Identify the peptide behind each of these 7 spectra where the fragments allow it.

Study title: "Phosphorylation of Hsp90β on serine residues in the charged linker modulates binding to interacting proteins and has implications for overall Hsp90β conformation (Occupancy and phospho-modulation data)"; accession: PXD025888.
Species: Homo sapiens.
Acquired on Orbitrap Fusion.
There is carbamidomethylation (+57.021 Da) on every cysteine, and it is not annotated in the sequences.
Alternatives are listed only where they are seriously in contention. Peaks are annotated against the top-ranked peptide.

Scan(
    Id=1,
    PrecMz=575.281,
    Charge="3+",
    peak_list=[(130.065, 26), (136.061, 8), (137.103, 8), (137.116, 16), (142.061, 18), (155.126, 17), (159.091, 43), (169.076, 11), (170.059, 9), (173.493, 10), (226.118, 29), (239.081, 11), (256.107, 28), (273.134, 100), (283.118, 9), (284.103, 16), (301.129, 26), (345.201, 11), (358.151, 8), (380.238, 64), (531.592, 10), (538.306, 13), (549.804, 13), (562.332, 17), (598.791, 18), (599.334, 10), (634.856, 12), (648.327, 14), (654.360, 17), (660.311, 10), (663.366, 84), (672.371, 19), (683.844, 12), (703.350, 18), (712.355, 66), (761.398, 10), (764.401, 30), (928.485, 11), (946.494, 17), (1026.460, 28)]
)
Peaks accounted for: 155.126 = y1 +K[+8.0142], 380.238 = y3 +PQ, 538.306 = y5 +GT, 764.401 = y7 +PE, 598.791 = y10++ +VR[+10.0083]S[+79.9663], 648.327 = y11++ +V, 683.844 = y12++ +A, 712.355 = y13++ +G, 301.129 = b2 +NW, 358.151 = b3 +G, 137.116 = y1-H2O, 549.804 = y10-H3PO4++, 599.334 = y11-H3PO4++, 634.856 = y12-H3PO4++, 663.366 = y13-H3PO4++, 703.350 = y13-H2O++, 283.118 = b2-H2O, 284.103 = b2-NH3, 273.134 = a2, 226.118 = int. PQ, 159.091 = W immonium
ID: NWGAVVR[+10.0083]S[+79.9663]PEGTPQK[+8.0142]
Confidence in the match: very high

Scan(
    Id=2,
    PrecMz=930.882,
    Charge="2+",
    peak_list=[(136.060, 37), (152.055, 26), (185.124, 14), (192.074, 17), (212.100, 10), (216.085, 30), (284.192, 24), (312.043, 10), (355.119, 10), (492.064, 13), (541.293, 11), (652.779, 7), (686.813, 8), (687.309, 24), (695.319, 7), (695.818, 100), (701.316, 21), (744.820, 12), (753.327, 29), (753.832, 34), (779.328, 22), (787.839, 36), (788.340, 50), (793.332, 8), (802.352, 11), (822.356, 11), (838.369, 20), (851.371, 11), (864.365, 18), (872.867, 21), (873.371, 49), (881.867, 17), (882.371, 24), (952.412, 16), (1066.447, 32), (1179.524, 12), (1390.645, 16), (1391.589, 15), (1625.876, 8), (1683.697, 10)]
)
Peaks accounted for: 185.124 = y1 +R[+10.0083], 284.192 = y2 +V, 541.293 = y4 +QE, 701.316 = y5 +C, 838.369 = y6 +H, 952.412 = y7 +N, 1066.447 = y8 +N, 1179.524 = y9 +L, 1390.645 = y11 +PN, 695.818 = y11++, 753.327 = y12++ +D, 686.813 = y11-H2O++, 687.309 = y11-NH3++, 744.820 = y12-NH3++, 787.839 = y13-H3PO4++, 881.867 = parent-H3PO4++, 212.100 = int. PN, 753.832 = y12++ 13C, 788.340 = y13-H3PO4++ 13C, 882.371 = parent-H3PO4++ 13C
ID: TSS[+79.9663]DPNLNNHCQEVR[+10.0083]
Confidence in the match: high
Not ruled out: T[+79.9663]SSDPNLNNHCQEVR[+10.0083] (very low); TS[+79.9663]SDPNLNNHCQEVR[+10.0083] (very low)

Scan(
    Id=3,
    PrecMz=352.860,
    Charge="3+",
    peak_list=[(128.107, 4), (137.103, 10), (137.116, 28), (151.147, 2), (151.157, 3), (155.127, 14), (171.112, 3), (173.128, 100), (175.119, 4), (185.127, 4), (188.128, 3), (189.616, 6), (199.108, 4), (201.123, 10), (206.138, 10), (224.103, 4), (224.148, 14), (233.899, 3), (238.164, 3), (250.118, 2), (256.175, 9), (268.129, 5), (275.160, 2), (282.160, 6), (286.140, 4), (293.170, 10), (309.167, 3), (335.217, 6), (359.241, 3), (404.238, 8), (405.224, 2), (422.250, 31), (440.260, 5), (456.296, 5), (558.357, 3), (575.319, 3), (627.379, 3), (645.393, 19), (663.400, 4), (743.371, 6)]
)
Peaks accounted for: 155.127 = y1 +K[+8.0142], 256.175 = y2 +T, 743.371 = y6, 201.123 = b2 +IS, 137.116 = y1-H2O, 238.164 = y2-H2O, 335.217 = y3-H2O, 422.250 = y4-H3PO4, 558.357 = y5-H3PO4, 645.393 = y6-H3PO4, 173.128 = a2, 171.112 = int. PT-CO, 199.108 = int. PT, 206.138 = int. SK[+8.0142]-H2O, 224.148 = int. SK[+8.0142]
ID: ISLSK[+8.0142]S[+79.9663]PTK[+8.0142]
Confidence in the match: low
Not ruled out: ISLS[+79.9663]K[+8.0142]SPTK[+8.0142] (low); IS[+79.9663]LSK[+8.0142]SPTK[+8.0142] (very low)

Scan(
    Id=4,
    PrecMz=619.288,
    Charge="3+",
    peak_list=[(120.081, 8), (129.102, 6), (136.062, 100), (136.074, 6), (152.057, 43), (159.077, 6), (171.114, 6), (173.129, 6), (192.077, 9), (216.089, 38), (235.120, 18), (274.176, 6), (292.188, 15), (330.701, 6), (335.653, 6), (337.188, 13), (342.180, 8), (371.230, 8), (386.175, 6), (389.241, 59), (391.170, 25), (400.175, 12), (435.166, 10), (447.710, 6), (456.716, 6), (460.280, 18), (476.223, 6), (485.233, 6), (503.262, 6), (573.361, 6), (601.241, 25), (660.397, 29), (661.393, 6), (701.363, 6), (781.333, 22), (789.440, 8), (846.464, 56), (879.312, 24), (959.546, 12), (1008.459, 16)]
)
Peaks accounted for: 292.188 = y2 +HK[+8.0142], 389.241 = y3 +P, 460.280 = y4 +A, 573.361 = y5 +L, 660.397 = y6 +S, 330.701 = y6++, 789.440 = y7 +E, 846.464 = y8 +G, 959.546 = y9 +L, 435.166 = b3 +TR[+10.0083]S[+79.9663], 274.176 = y2-H2O, 371.230 = y3-H2O, 337.188 = b3-H3PO4, 601.241 = b5-H3PO4, 879.312 = b7-H2O, 400.175 = b7-H3PO4++, 456.716 = b8-H3PO4++, 485.233 = b9-H3PO4++, 171.114 = int. LG, 235.120 = int. PH, 661.393 = y6 13C
ID: TR[+10.0083]S[+79.9663]PS[+79.9663]PTLGESLAPHK[+8.0142]
Confidence in the match: high
Not ruled out: T[+79.9663]R[+10.0083]SPS[+79.9663]PTLGESLAPHK[+8.0142] (very low)

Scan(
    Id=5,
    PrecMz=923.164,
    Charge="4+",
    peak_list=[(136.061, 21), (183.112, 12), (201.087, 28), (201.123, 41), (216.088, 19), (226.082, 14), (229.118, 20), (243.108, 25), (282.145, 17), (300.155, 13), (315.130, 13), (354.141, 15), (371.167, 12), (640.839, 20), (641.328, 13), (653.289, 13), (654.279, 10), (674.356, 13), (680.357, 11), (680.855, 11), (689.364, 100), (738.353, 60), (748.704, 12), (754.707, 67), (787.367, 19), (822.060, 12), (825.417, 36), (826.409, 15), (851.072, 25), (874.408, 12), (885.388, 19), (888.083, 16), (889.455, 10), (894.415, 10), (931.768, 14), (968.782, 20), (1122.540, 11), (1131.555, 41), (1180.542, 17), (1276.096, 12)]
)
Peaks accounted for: -
ID: unknown

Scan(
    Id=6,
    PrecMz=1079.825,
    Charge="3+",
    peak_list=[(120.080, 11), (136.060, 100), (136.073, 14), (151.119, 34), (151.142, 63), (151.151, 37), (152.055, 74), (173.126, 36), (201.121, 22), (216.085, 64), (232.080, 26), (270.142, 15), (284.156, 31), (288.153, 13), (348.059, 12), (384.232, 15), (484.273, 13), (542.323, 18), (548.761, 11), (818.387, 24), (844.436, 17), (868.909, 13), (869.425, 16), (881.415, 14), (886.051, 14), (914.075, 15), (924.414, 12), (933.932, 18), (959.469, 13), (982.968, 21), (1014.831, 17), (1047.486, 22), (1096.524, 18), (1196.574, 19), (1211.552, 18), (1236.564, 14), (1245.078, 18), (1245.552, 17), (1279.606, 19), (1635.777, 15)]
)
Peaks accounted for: -
ID: unidentified

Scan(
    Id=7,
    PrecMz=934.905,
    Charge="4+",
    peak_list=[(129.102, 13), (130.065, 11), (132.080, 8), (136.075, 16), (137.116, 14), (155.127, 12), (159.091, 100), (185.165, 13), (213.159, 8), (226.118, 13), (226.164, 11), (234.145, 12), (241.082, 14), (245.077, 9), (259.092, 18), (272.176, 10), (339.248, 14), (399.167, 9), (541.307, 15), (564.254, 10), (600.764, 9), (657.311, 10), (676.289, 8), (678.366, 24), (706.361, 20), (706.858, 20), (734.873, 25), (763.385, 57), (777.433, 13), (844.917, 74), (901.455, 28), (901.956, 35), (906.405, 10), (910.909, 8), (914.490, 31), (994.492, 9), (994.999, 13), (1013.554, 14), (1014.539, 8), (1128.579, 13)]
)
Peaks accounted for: 155.127 = y1 +K[+8.0142], 226.164 = y2 +A, 339.248 = y3 +L, 541.307 = y5 +SD, 678.366 = y6 +H, 777.433 = y7 +V, 914.490 = y8 +H, 1013.554 = y9 +V, 1128.579 = y10 +D, 706.361 = y12++ +PW, 734.873 = y13++ +G, 763.385 = y14++ +G, 844.917 = y15++ +Y, 901.455 = y16++ +L, 994.492 = y17++ +W, 213.159 = b2 +LV, 137.116 = y1-H2O, 185.165 = a2, 241.082 = int. EE-H2O, 245.077 = int. DE, 259.092 = int. EE, 399.167 = int. PWD, 136.075 = Y immonium, 159.091 = W immonium, 706.858 = y12++ 13C, 901.956 = y16++ 13C, 994.999 = y17++ 13C
ID: LVS[+79.9663]ELS[+79.9663]GGTGGDEEEEWLYGGPWDVHVHSDLAK[+8.0142]
Confidence in the match: moderate
Not ruled out: LVS[+79.9663]ELSGGT[+79.9663]GGDEEEEWLYGGPWDVHVHSDLAK[+8.0142] (very low); LVSELS[+79.9663]GGT[+79.9663]GGDEEEEWLYGGPWDVHVHSDLAK[+8.0142] (very low)